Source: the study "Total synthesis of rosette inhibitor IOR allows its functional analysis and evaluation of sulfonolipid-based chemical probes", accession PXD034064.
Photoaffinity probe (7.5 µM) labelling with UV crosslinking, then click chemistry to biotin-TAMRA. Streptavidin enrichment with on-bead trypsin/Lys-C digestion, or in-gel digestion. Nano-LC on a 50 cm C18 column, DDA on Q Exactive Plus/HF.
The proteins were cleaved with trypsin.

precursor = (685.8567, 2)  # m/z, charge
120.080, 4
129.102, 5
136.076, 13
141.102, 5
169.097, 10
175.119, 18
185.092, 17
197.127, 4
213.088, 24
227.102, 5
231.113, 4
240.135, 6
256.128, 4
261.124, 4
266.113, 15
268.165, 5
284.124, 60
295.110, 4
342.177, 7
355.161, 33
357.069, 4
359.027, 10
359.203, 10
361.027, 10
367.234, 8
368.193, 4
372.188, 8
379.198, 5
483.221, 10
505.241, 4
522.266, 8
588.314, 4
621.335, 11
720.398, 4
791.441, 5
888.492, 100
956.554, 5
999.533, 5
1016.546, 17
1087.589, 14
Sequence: DPAAQPAVVYPSR
Estimated confidence: firm
Modifications: none | Formula: C61H95N17O19 | Monoisotopic mass: 1369.6990 Da | Precursor mass error: -0.1 ppm | Explained intensity: 86% | Bonds covered: 10 of 12 | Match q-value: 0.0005 | Organism: Salpingoeca rosetta
Explained peaks: {"imm Y": 136.08, "int PA-CO": 141.10, "int PA": 169.10, "y1+": 175.12, "a2+": 185.09, "b2+": 213.09, "int PAA": 240.14, "a3+": 256.13, "int YP": 261.12, "b3-H2O+": 266.11, "int PAV": 268.17, "b3+": 284.12, "y3-NH3+": 342.18, "b4+": 355.16, "y3+": 359.20, "int PAVV": 367.23, "int PAAQ": 368.19, "b5+": 483.22, "y4-NH3+": 505.24, "y4+": 522.27, "y5+": 621.34, "y6+": 720.40, "y7+": 791.44, "y8+": 888.49, "y9-NH3+": 999.53, "y9+": 1016.55, "y10+": 1087.59}